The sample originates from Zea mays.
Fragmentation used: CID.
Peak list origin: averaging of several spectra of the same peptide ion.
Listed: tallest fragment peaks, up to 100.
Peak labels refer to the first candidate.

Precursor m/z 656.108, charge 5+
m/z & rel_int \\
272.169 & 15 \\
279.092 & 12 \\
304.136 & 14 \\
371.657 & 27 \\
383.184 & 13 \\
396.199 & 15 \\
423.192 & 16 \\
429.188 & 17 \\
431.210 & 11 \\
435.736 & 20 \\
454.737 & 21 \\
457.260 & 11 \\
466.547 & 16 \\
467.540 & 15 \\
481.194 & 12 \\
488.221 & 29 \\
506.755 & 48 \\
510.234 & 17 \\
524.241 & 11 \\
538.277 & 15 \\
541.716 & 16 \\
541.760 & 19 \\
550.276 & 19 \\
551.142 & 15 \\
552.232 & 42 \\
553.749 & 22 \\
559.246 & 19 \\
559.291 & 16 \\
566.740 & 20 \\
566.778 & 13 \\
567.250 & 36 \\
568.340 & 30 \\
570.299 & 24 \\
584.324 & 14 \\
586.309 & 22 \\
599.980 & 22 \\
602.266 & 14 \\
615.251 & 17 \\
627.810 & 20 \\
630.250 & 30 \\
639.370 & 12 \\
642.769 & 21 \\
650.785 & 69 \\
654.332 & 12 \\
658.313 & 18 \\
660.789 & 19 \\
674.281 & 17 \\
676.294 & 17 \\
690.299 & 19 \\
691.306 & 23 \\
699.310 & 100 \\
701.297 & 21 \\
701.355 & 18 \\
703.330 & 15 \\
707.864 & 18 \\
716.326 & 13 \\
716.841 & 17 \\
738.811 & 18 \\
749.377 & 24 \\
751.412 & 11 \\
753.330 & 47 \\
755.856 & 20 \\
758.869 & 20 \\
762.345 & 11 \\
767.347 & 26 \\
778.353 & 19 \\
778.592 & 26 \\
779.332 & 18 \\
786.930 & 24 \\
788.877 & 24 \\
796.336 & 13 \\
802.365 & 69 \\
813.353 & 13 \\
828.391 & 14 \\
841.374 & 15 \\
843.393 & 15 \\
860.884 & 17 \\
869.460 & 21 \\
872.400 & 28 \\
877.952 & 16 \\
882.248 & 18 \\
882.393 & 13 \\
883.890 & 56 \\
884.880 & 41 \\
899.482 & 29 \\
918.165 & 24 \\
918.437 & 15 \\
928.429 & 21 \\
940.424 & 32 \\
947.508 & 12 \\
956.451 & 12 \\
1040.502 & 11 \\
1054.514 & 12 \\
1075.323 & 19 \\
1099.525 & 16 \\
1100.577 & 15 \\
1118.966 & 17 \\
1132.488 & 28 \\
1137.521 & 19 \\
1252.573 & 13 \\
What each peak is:
- 423.192: b4
- 466.547: y13^3
- 481.194: int(DVHE)
- 488.221: y4
- 524.241: a5
- 552.232: b5
- 559.246: y5
- 566.740: y10^2
- 586.309: int(PEIFV)
- 602.266: y11^2
- 650.785: y12^2
- 674.281: y6
- 690.299: y13-H2O^2
- 699.310: y13^2
- 755.856: y14^2
- 802.365: b14^2
- 828.391: y15-H2O^2
- 883.890: b15^2
- 940.424: b16^2
- 1132.488: y10
- 1137.521: b10
- 1252.573: b11
Leading candidate: ADVHEPEIFVDHDVYLPPAPSHHDAHGQF, 99%
Modified residues: none
Theoretical neutral mass: 3275.5061 Da
Bonds covered: 13 of 28
Order taken from the database: A1-H4, P6-V10, H12-V14, P20-H23, H26-F29